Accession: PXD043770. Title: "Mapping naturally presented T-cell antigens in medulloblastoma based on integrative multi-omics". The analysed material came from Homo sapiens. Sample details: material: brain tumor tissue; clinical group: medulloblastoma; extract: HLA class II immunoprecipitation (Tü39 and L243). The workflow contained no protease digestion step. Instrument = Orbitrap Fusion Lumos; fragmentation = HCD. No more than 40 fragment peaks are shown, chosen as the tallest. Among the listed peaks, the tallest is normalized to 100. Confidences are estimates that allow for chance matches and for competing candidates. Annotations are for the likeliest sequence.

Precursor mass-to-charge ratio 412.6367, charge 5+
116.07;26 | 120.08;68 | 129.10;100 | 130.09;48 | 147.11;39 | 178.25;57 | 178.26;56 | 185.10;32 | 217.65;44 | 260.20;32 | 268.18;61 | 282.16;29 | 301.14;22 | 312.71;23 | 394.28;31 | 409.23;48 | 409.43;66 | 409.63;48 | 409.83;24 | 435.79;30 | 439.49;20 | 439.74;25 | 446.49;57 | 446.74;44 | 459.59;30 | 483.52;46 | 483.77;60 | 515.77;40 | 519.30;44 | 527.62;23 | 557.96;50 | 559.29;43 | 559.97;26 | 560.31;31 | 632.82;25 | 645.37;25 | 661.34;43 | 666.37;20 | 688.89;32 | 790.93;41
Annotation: 147.11 (y_1 +K), 260.20 (y_2 +I), 645.37 (y_11++), 688.89 (y_12++ +S), 459.59 (y_12+++), 790.93 (y_14++ +GF), 527.62 (y_14+++), 559.97 (y_15+++ +P), 129.10 (y_1-H2O), 130.09 (y_1-NH3), 268.18 (b_2-NH3), 519.30 (b_5-NH3), 666.37 (b_6-NH3), 409.23 (precursor-NH3^5), 120.08 (imm. F), 409.43 (precursor-NH3^5 13C), 409.63 (precursor-NH3^5 13C2), 409.83 (precursor-NH3^5 13C3), 560.31 (y_15+++ 13C)
Best match: KRPPGFSPFRSSRIGEIK
Probability correct: 90%
Close rivals: none
Monoisotopic mass: 2058.1487 Da
Error: -0.8 ppm
Share of listed intensity explained: 50%
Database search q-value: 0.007
Neutral mass: 2058.147 Da